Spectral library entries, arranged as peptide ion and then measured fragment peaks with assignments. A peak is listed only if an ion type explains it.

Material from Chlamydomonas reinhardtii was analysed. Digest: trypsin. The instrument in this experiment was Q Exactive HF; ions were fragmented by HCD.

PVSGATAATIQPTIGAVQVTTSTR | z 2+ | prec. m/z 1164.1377
169.097, 51 "int VS-H2O"
169.133, 532 "a2"
173.090, 63 "int AT"
175.119, 240 "y1"
187.108, 97 "int VS"
197.128, 294 "b2"
215.138, 100 "int TI"
216.098, 89 "int SGA"
226.119, 82 "int QP"
228.135, 95 "int VQ"
244.130, 76 "int VSG"
284.160, 290 "b3"
323.173, 68 "b4-H2O"
327.167, 131 "int QPT"
339.202, 65 "int IQP"
341.182, 138 "b4"
363.201, 84 "y3"
384.227, 131 "a5"
394.206, 113 "b5-H2O"
412.219, 216 "b5"
464.248, 79 "y4"
495.257, 229 "b6-H2O"
513.266, 107 "b6"
566.294, 167 "b7-H2O"
584.306, 122 "b7"
655.339, 135 "b8"
738.380, 169 "b9-H2O"
792.418, 75 "y7"
1019.542, 247 "y10"
1313.723, 129 "y13-NH3"
1330.734, 1000 "y13"
1440.772, 88 "y14-H2O"
1441.767, 240 "y14-NH3"
1458.782, 426 "y14"
1571.854, 176 "y15"
1572.864, 196 "y15+i"
1672.917, 219 "y16"
1743.962, 199 "y17"
1815.018, 134 "y18"
1916.031, 91 "y19"
1917.027, 124 "y19+i"
Certainty: 99%

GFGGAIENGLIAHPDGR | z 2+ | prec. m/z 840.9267
120.081, 410 "F immonium"
157.134, 85 "int AI-CO"
158.093, 78 "y1-NH3"
171.112, 46 "int GL"
175.119, 257 "y1"
177.102, 198 "a2"
185.129, 71 "int AI"
186.087, 96 "int GGA"
205.097, 96 "b2"
209.104, 59 "int AH"
215.115, 71 "y2-NH3"
215.140, 59 "int IE-CO"
232.140, 1000 "y2"
243.133, 47 "int IE"
262.119, 109 "b3"
285.157, 63 "int NGL"
330.141, 46 "y3-NH3"
347.169, 58 "y3"
362.182, 220 "a5"
390.176, 115 "b5"
427.195, 84 "y4-NH3"
444.220, 471 "y4"
581.279, 157 "y5"
652.316, 186 "y6"
765.398, 156 "y7"
935.507, 176 "y9"
1049.549, 119 "y10"
1161.563, 58 "y11-NH3"
1178.594, 124 "y11"
1179.591, 133 "y11+i"
1291.681, 69 "y12"
Certainty: 99%

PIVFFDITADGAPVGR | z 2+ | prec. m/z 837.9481
120.081, 262 "F immonium"
141.102, 39 "int AP-CO"
158.093, 48 "y1-NH3"
169.097, 52 "int AP"
169.133, 109 "int PV-CO"
175.119, 152 "y1"
183.149, 1000 "a2"
185.165, 31 "int IV-CO"
197.128, 102 "int PV"
201.123, 284 "int DI-CO"
211.144, 923 "b2"
213.160, 29 "int IV"
215.114, 36 "y2-NH3"
219.150, 83 "int VF-CO"
226.119, 55 "int GAP"
229.118, 113 "int DI"
232.140, 34 "y2"
247.144, 77 "int VF"
254.150, 29 "int PVG"
267.149, 41 "int FF-CO"
295.144, 34 "int FF"
310.213, 275 "b3"
325.187, 26 "int GAPV"
410.172, 80 "int FFD"
411.234, 162 "y4-NH3"
428.263, 101 "y4"
457.282, 46 "b4"
499.296, 29 "y5"
556.320, 570 "y6"
671.347, 45 "y7"
742.383, 63 "y8"
843.431, 152 "y9"
956.516, 175 "y10"
1071.545, 121 "y11"
1218.613, 126 "y12"
1365.681, 134 "y13"
1464.750, 87 "y14"
Certainty: 99%